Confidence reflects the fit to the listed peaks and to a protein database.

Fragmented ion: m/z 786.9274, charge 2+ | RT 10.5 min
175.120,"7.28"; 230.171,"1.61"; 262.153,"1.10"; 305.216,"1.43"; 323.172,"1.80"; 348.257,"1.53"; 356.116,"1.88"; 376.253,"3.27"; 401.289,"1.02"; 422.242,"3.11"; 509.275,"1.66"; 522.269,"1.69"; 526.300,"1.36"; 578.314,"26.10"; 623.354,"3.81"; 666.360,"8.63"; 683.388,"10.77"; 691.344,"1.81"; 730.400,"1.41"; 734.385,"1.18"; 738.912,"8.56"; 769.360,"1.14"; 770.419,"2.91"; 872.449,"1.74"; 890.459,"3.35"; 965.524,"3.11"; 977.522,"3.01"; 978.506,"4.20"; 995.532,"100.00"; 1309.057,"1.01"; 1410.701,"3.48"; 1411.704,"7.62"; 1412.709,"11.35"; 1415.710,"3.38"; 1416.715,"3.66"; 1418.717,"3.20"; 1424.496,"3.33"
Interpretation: [+304.2071]-ASDPQSPPQVSR
How sure: near certain, 99%
Modifications: a TMTpro tag on the N-terminus
Formula: C60[13C]7H110N18[15N]2O23
Mass error: +11.1 ppm
Matched intensity: 73%
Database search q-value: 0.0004
Species: Mus musculus
Assigned peaks:
- 175.120: y_1+
- 262.153: y_2+
- 305.216: tag ion
- 323.172: internal PPQ
- 348.257: a_1+
- 376.253: b_1+
- 422.242: internal PPQV
- 509.275: internal PPQVS
- 578.314: b_3+
- 666.360: y_6-NH3+
- 683.388: y_6+
- 770.419: y_7+
- 872.449: b_6-H2O+
- 890.459: b_6+
- 977.522: y_9-H2O+
- 978.506: y_9-NH3+
- 995.532: y_9+

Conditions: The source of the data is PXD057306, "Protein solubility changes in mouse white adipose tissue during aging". The sample was obtained from Mus musculus. Digestion protease: trypsin. Mass spectrometer Q Exactive HF, fragmentation HCD.